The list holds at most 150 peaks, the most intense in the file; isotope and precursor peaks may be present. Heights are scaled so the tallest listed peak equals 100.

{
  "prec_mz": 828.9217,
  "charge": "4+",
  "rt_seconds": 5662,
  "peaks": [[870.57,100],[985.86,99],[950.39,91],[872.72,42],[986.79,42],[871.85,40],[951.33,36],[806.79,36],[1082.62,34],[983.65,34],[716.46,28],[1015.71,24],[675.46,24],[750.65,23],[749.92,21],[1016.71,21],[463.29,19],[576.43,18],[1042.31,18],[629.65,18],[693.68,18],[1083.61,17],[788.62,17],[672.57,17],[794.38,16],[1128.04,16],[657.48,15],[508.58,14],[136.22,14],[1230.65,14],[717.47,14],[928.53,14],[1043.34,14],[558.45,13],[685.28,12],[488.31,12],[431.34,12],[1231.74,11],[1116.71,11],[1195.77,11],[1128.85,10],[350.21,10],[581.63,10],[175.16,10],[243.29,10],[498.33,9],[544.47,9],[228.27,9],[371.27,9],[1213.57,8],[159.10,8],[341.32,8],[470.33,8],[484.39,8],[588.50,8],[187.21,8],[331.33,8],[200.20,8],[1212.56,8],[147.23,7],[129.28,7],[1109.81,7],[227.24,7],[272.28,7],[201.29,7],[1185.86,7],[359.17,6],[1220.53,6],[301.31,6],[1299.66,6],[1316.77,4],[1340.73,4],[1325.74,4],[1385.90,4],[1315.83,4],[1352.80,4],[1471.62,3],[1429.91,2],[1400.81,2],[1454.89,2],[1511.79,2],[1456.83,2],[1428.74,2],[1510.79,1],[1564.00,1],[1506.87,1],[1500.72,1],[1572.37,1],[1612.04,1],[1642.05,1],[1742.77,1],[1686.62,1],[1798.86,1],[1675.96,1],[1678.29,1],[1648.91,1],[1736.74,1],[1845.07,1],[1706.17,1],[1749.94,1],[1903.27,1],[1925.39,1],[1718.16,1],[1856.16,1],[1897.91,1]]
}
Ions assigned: 175.16 y1 +R, 331.33 y3 +GV, 1015.71 y9, 508.58 y9++, 629.65 y11++ +EL, 1385.90 y12 +Q, 693.68 y12++, 749.92 y13++ +L, 806.79 y14++ +L, 871.85 y15++ +M, 950.39 y17++ +GV, 657.48 y18+++ +A, 1128.04 y21++ +GNI, 1220.53 y23++ +AN, 1299.66 y25++ +SA, 187.21 b2 +AD, 359.17 b4 +GD, 488.31 b5 +E, 716.46 b7 +EV, 1230.65 b13, 672.57 b14++ +I, 1471.62 b16 +AG, 1212.56 b13-H2O, 1213.57 b13-NH3, 1325.74 b14-H2O, 159.10 a2, 985.86 y18++ or y28+++, 1042.31 y19++ or b11-NH3, 717.47 b7 isotope, 1231.74 b13 isotope
Top hit: ADGDEEVSAANGNIAGVMLLQELPHLSHLGVR - firm, 99%
PTMs: none
Theoretical neutral mass: 3311.6568 Da
Error: +0.3 ppm
Matched intensity: 44%
Bonds covered: 18 of 31
Neutral mass: 3311.658 Da
Residues the ladder does not order: A1-D2, G3-D4, E6-V7, S8-A9, A10-N11, G12-N13, E22-L23, P24-L29, G30-V31

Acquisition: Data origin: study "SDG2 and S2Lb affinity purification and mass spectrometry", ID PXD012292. The sample was obtained from Arabidopsis thaliana. Recorded for this sample: material: seedlings; time: 10 days old. Protease used: trypsin. The spectra were recorded on Orbitrap Fusion. The fragment scans are low resolution (about ±0.5 m/z).